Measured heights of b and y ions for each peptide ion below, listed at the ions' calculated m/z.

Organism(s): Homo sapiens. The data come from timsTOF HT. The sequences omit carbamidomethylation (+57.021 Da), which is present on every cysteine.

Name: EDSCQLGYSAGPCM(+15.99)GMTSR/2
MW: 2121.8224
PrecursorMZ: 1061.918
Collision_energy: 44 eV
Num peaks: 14
494.239 76 y4
551.261 71 y5
733.282 87 b6
790.304 53 b7
953.367 61 b8
955.379 51 y8
1012.401 77 y9
1040.399 90 b9
1083.438 32 y10
1111.436 32 b10
1168.458 34 b11
1170.470 52 y11
1390.555 100 y13
1503.639 57 y14

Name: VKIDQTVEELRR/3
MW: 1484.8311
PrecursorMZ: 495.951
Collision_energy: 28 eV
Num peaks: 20
341.255 9 b3
351.698 5 y5++
401.233 16 y6++
444.304 10 y3
451.756 22 y7++
456.282 7 b4
457.253 21 b8++
515.786 75 y8++
573.299 38 y9++
573.347 7 y4
584.340 4 b5
629.841 100 y10++
685.388 4 b6
693.889 43 y11++
702.389 18 y5
784.456 5 b7
801.458 15 y6
902.505 5 y7
913.499 10 b8
1145.591 8 y9

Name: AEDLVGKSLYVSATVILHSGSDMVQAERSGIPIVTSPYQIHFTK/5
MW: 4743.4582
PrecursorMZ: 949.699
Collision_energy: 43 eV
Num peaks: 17
266.648 70 y4++
395.229 46 y3
429.198 43 b4
517.277 76 y8++
528.266 72 b5
532.288 75 y4
560.793 83 y9++
611.317 43 y10++
645.372 49 y5
717.393 48 y12++
773.430 29 y6
913.499 41 b9
936.494 45 y7
1033.547 48 y8
1072.579 100 y19++
1076.562 37 b10
1221.626 26 y10

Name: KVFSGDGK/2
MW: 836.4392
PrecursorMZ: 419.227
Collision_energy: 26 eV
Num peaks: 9
204.134 99 y2
319.161 41 y3
376.183 45 y4
462.271 35 b4
463.215 71 y5
610.283 94 y6
634.320 32 b6
691.341 91 b7
709.352 100 y7

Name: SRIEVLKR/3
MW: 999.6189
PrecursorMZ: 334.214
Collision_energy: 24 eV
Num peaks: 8
244.140 54 b2
303.214 75 y2
357.224 69 b3
416.298 45 y3
486.267 66 b4
515.366 100 y4
585.336 45 b5
644.409 60 y5

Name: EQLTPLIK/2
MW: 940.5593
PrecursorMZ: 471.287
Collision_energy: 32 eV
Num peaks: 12
258.108 10 b2
260.197 31 y2
371.193 7 b3
373.281 24 y3
470.334 100 y4
472.240 6 b4
569.293 5 b5
571.381 89 y5
682.377 4 b6
684.465 69 y6
795.461 3 b7
812.524 6 y7

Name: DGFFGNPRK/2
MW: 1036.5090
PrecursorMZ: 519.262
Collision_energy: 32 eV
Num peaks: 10
320.124 15 b3
400.267 26 y3
467.193 14 b4
514.310 43 y4
524.214 13 b5
571.331 91 y5
718.399 100 y6
865.468 17 y7
891.411 18 b8
922.489 16 y8

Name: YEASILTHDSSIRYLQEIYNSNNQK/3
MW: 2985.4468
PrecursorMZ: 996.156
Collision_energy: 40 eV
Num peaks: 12
677.350 59 b6
704.332 43 y6
867.396 100 y7
939.473 74 b16++
980.480 53 y8
1003.995 80 b17++
1060.537 76 b18++
1105.035 49 y18++
1155.559 34 y19++
1212.101 64 y20++
1237.581 56 y10
1312.159 62 y22++

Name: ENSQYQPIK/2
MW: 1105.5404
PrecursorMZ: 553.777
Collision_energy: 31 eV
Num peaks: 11
260.197 20 y2
331.125 28 b3
357.250 84 y3
459.183 37 b4
485.308 29 y4
622.247 39 b5
648.372 67 y5
750.305 41 b6
776.430 45 y6
863.462 100 y7
977.505 41 y8

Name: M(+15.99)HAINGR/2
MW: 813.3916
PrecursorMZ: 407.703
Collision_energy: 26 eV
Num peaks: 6
285.102 28 b2
346.183 22 y3
356.139 15 b3
459.267 15 y4
530.305 100 y5
667.363 9 y6

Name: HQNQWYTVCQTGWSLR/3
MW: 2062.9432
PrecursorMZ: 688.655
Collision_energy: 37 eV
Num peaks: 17
266.125 52 b2
375.235 70 y3
424.225 49 y7++
479.712 69 b7++
504.240 86 y8++
508.226 66 b4
561.314 100 y4
618.336 60 y5
694.306 33 b5
719.383 74 y6
845.365 37 b13++
847.442 32 y7
958.417 42 b7
1007.473 69 y8
1106.541 97 y9
1207.589 34 y10
1503.643 74 b12